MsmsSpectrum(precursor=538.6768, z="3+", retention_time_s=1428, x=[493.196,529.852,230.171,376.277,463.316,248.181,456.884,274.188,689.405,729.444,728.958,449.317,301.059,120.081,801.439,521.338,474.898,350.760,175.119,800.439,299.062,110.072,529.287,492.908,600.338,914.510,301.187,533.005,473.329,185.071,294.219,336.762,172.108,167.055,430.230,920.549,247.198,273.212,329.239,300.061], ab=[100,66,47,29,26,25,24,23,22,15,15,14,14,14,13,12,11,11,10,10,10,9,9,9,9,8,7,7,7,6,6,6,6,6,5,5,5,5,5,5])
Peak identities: y1 +K[TMT6plex] at 376.277, y4 +PES at 689.405, y6 +PQ at 914.510, b1++ +[TMT6plex]-K[TMT6plex] at 294.219, b2++ +L at 350.760, y5-NH3 at 800.439, precursor-NH3+++ at 533.005, whole tag at 230.171
Hits:
1. [TMT6plex]-K[TMT6plex]LPQPESK[TMT6plex] | 0.98
Modified residues: a TMT 6/10/11-plex tag on the N-terminus, a TMT 6/10/11-plex tag on K1 and a TMT 6/10/11-plex tag on K8 | Chemical formula: C65[13C]12H131N14[15N]3O19 | Theoretical neutral mass: 1613.0121 Da | Error: -2.2 ppm | Source protein: Cell surface glycoprotein MUC18 (Mcam, Q8R2Y2) | Protein's organism: Mus musculus | Observed mass: 1613.009 Da | Stretches of unproven order: P3-Q4, P5-S7

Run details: The sample is from Mus musculus. The study compares brain proteomes of wobbler mice, a model of amyotrophic lateral sclerosis (ALS), with wild-type littermates. Samples were TMT-labelled, pooled and fractionated at high pH; each run is one fraction of the pooled mixture. The sample: material: brain; tmt mix: wobbler and wild type; fraction: 5. Proteolysis: trypsin. Spectra from Q Exactive.